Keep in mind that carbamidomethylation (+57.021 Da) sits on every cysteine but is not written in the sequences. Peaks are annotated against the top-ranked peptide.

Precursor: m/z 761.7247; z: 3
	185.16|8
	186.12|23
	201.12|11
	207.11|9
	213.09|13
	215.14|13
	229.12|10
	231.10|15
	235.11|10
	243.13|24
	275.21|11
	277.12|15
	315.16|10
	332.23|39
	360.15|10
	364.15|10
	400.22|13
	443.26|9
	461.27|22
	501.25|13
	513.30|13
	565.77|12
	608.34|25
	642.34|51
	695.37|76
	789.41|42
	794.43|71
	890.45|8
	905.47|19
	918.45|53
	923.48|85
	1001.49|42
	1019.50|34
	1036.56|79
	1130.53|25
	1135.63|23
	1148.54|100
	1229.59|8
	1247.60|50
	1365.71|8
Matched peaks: y2 275.21; y3 332.23; y4 461.27; y5 608.34; y6 695.37; y7 794.43; y8 923.48; y9 1036.56; y10 1135.63; y12 1365.71; b2 186.12; b4 400.22; b5 513.30; b6 642.34; b7 789.41; b8 918.45; b9 1019.50; b10 1148.54; b11 1247.60; y4-H2O 443.26; y8-H2O 905.47; b9-H2O 1001.49; b9-H2O++ 501.25; b10-H2O 1130.53; b10-H2O++ 565.77; b11-H2O 1229.59; a8 890.45; internal-DL-CO 201.12; internal-SF-CO 207.11; internal-ET-H2O 213.09; internal-LE-CO 215.14; internal-DL 229.12; internal-ET 231.10; internal-SF 235.11; internal-LE 243.13; internal-EF 277.12; internal-EGK 315.16; internal-SFE 364.15
Proposed peptide: KGVDLEFETEVLEVSFEGKK (confidence 0.99)
Monoisotopic mass: 2282.1682 Da; Observed mass: 2282.152 Da

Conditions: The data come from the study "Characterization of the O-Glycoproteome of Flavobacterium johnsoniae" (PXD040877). The material is from Flavobacterium johnsoniae UW101. Conditions of this sample: strain: UW101; material: soluble fraction; extract: SDS-PAGE gel bands, trypsin digest. Proteins were cut into peptides with trypsin. Mass spectrometer: Orbitrap Fusion Lumos.